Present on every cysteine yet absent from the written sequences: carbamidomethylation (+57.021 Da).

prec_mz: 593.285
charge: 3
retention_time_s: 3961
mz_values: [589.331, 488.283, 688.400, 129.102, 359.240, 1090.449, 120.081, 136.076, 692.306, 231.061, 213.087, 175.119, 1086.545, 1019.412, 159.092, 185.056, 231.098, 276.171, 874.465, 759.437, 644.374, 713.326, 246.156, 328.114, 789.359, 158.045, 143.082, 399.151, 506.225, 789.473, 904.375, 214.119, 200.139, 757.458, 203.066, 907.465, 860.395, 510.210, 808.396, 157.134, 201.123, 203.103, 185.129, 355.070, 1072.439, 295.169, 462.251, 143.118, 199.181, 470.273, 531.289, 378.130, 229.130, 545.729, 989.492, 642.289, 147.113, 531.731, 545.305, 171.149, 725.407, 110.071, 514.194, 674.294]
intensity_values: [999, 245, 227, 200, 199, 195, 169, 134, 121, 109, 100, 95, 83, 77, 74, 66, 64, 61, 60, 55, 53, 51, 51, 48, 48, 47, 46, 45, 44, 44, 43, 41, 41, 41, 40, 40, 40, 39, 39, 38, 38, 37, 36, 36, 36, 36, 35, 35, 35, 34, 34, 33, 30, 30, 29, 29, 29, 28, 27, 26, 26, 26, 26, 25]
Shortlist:
* N[+0.9840]DFKWPDDAVTEIAR: secure
Elemental formula: C79H116N20O27 | Calculated mass: 1776.8319 Da | Share of listed intensity explained: 75% | Bond coverage: 13 of 14 | Observed mass: 1776.833 Da
Fragment ions:
- y1, 175.119
- y2, 246.156
- y3, 359.240
- y4, 488.283
- y5, 589.331
- y5 2+, 295.169
- y6, 688.400
- y7, 759.437
- y8, 874.465
- y9, 989.492
- y10, 1086.545
- b2, 231.061
- b3, 378.130
- b4, 506.225
- b5, 692.306
- b6, 789.359
- b8, 1019.412
- b8 2+, 510.210
- b9, 1090.449
- b9 2+, 545.729
- y2-NH3, 229.130
- y4-H2O, 470.273
- b5-H2O, 674.294
- b9-H2O, 1072.439
- a2, 203.066
- internal-IA-CO, 157.134
- internal-IA, 185.129
- internal-VT, 201.123
- internal-TE-CO, 203.103
- internal-PD, 213.087
- internal-TE, 231.098
- internal-FK, 276.171
- internal-PDD, 328.114
- internal-PDDA, 399.151
- internal-FKW, 462.251
- internal-WPDD, 514.194
- F immonium, 120.081
- W immonium, 159.092

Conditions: The study covers Sulfurospirillum multivorans and Sulfurospirillum cavolei NBRC 109482. Sample conditions: material: cells; extract: crude extract, short SDS gel cleanup. The digest was prepared with trypsin. MS instrument: Orbitrap Fusion | fragmentation: HCD.